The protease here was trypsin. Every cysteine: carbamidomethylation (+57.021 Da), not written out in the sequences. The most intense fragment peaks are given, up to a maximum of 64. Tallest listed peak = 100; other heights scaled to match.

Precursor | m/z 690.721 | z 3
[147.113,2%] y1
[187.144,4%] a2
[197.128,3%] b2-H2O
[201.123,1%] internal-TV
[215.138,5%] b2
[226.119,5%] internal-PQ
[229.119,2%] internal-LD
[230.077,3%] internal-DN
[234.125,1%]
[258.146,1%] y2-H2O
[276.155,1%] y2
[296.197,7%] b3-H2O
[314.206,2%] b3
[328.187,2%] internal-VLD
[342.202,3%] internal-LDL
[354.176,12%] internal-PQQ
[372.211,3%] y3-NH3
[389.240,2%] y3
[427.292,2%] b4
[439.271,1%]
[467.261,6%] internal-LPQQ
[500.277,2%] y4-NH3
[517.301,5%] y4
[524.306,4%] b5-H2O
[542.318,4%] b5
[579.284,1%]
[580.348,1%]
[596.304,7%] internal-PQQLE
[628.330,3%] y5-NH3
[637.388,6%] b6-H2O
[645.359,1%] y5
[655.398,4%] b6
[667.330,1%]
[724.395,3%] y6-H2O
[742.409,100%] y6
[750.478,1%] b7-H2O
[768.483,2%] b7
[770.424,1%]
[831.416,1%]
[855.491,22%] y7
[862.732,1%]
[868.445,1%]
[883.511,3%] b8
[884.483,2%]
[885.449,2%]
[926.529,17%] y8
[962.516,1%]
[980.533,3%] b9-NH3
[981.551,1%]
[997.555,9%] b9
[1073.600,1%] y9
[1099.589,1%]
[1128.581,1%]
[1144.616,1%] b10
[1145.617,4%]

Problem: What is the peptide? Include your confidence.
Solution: LTVLDLLDNFALPQQLEK - secure, 99%

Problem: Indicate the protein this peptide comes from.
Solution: Glycerophosphocholine acyltransferase 1 (SMACR_04014, A0A8S8ZKQ5), residues 94 to 111.

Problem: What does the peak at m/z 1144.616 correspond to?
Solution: Assignment for m/z 1144.616: b10, i.e. the first 10 residues (LTVLDLLDNF), charge 1+.

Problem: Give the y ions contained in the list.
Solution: y1, y2, y3, y4, y5, y6, y7, y8 and y9.